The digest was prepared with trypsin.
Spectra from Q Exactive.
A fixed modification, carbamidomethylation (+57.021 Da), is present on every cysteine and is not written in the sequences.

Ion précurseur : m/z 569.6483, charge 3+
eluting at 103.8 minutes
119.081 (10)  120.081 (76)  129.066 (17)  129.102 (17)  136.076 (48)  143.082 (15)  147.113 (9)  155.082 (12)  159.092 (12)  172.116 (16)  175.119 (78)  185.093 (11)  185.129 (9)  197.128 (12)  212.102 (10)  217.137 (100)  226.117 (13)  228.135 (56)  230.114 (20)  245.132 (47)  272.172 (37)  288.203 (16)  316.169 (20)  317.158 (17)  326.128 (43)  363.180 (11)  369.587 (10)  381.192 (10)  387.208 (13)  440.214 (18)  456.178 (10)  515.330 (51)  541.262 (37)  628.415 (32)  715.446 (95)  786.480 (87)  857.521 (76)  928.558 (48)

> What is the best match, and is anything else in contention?
1. MLAAYTQAAASLNLLR [99%]

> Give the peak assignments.
immonium Y 136.076 | int(AA) 143.082 | y1+ 175.119 | int(LA) 185.129 | int(TQ-H2O) 212.102 | a2+ 217.137 | int(LN) 228.135 | int(TQ) 230.114 | b2+ 245.132 | y2+ 288.203 | b3+ 316.169 | b4+ 387.208 | y4+ 515.330 | y5+ 628.415 | y6+ 715.446 | y7+ 786.480 | y8+ 857.521 | y9+ 928.558